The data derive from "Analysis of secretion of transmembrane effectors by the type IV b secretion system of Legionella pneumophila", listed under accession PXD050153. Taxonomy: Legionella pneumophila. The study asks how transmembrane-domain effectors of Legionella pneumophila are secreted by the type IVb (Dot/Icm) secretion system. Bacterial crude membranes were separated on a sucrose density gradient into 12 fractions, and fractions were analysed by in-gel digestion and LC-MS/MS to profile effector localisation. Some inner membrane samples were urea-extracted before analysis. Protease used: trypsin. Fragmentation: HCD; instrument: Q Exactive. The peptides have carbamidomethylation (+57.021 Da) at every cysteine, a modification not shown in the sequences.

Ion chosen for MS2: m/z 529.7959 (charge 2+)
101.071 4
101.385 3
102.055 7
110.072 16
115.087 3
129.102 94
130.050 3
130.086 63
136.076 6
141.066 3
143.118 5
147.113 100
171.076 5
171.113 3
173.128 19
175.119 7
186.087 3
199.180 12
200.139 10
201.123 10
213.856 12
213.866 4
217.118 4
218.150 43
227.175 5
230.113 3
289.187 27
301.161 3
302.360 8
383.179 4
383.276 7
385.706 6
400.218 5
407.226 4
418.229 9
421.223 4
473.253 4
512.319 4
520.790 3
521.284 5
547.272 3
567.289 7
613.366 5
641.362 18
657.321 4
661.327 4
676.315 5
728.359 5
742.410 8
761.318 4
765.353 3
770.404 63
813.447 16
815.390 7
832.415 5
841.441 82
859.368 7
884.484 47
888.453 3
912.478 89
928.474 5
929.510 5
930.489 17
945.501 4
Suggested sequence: ILREEEAAK
Certainty: 99%
Modified residues: none
Formula: C45H79N13O16
Calculated mass: 1057.5768 Da
Mass error: +0.4 ppm
Backbone bonds with an ion: 8 of 8
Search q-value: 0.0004
From protein: ATP-dependent protease ATPase subunit HslU (hslU, Q5ZXU0)
Precursor neutral mass: 1057.577 Da
Order not shown by the fragments: none
Peak annotations:
147.113	y1
129.102	y1-H2O
912.478	b8
841.441	b7
770.404	b6
130.086	y1-NH3
884.484	a8
218.150	y2
289.187	y3
641.362	b5
813.447	a7
199.180	a2
200.139	y2-H2O
201.123	y2-NH3
418.229	y4
742.410	a6
102.055	immonium E
383.276	b3
815.390	y7-NH3
385.706	b6(2+)
676.315	y6
832.415	y7
227.175	b2
521.284	precursor-NH3(2+)
613.366	a5
400.218	y4-H2O
928.474	y8-NH3
421.223	b7(2+)
512.319	b4
945.501	y8
473.253	y8(2+)
547.272	y5
520.790	precursor-H2O(2+)